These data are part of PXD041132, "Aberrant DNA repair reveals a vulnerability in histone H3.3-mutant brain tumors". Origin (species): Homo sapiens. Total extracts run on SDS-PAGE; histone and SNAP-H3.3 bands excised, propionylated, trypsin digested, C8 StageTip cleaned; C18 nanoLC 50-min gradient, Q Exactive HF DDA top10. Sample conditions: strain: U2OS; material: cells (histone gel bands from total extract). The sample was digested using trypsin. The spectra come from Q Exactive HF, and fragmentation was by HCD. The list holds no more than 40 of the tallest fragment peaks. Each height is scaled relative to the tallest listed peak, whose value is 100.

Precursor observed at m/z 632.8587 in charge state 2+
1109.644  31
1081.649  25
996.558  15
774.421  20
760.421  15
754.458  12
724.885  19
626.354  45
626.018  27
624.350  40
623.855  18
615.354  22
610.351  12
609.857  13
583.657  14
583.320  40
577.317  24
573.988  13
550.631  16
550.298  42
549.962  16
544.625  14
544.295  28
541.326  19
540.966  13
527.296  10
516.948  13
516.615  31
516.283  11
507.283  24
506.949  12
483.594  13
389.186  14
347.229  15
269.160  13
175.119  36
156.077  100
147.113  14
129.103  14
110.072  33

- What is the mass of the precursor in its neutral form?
  1263.703 Da, obtained as 2 × (m/z − 1.00728).

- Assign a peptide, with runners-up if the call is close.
  LRQEVKQNLH (0.99)

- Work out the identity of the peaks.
  156.077 y1, 269.160 y2, 527.296 b4, 754.458 b6, 996.558 b8, 1109.644 b9, 1081.649 a9, 623.855 parent-H2O^2, 624.350 parent-NH3^2, 110.072 imm H